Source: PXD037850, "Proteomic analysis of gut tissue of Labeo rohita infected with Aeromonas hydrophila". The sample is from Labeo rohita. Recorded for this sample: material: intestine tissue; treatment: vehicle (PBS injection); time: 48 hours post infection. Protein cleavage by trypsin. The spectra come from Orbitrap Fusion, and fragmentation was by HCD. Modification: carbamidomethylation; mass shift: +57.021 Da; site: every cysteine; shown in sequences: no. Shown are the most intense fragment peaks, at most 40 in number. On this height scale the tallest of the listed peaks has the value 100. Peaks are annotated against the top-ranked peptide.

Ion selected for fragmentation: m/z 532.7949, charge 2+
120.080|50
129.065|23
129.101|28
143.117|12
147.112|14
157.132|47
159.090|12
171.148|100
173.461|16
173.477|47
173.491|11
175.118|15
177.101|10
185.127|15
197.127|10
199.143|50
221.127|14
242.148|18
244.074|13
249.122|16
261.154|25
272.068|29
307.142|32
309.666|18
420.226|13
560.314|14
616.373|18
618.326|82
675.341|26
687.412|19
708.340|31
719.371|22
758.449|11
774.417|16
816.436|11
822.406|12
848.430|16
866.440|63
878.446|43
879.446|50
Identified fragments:
y1 +K 147.112
y2 +C 307.142
y3 +I 420.226
y5 +PT 618.326
y5^2 309.666
y6 +T 719.371
y7 +F 866.440
b2 +VV 199.143
b7 758.449
y1-18 129.101
y7-18 848.430
a2 171.148
int. FT-28 221.127
int. FT 249.122
imm F 120.080
Best match: VVFTPTICK, probability 99%
Mods: only the fixed ones | Formula: C49H81N11O13S | Calculated monoisotopic mass: 1063.5736 Da | Error: +1.5 ppm | Cleavages seen: 6 of 8 | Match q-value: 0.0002 | Protein match: Latent-transforming growth factor beta-binding protein 2 (ROHU_018166, A0A498NE20) | Organism: Labeo rohita